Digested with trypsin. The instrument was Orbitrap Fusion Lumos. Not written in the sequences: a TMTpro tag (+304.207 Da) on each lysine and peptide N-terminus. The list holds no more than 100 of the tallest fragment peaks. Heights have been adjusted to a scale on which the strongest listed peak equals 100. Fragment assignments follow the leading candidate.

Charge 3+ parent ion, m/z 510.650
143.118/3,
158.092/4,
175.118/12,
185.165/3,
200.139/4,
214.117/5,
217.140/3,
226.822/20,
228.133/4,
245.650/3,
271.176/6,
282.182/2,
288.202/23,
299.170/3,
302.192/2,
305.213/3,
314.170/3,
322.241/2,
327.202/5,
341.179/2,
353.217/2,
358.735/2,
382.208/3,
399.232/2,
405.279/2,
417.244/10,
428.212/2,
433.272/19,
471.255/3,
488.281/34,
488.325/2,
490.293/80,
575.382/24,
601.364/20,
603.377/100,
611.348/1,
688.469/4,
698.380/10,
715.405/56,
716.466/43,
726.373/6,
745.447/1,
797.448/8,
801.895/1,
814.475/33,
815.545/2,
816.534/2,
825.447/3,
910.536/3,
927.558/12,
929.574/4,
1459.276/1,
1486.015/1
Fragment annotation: 158.092 [y1-NH3] | 175.118 [y1] | 200.139 [NL-CO internal] | 214.117 [VN internal] | 228.133 [NL internal] | 271.176 [y2-NH3] | 288.202 [y2] | 299.170 [NLA internal] | 305.213 [cleaved tag] | 314.170 [LAE internal] | 327.202 [IVN internal] | 399.232 [y3-H2O] | 405.279 [a1] | 417.244 [y3] | 428.212 [NLAE internal] | 433.272 [b1] | 471.255 [y4-NH3] | 488.281 [y4] | 490.293 [b2] | 575.382 [a3] | 601.364 [y5] | 603.377 [b3] | 688.469 [a4] | 698.380 [y6-NH3] | 715.405 [y6] | 716.466 [b4] | 797.448 [y7-NH3] | 814.475 [y7] | 910.536 [y8-NH3] | 927.558 [y8] | 929.574 [b6]
Sequences that fit:
1. QGIIVNLAELR [99%]
PTMs: only the fixed ones; Molecular formula: C62[13C]7H121N17[15N]2O19; Monoisotopic mass: 1528.9262 Da; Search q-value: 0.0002; Precursor neutral mass: 1528.928 Da; Order taken from the database: none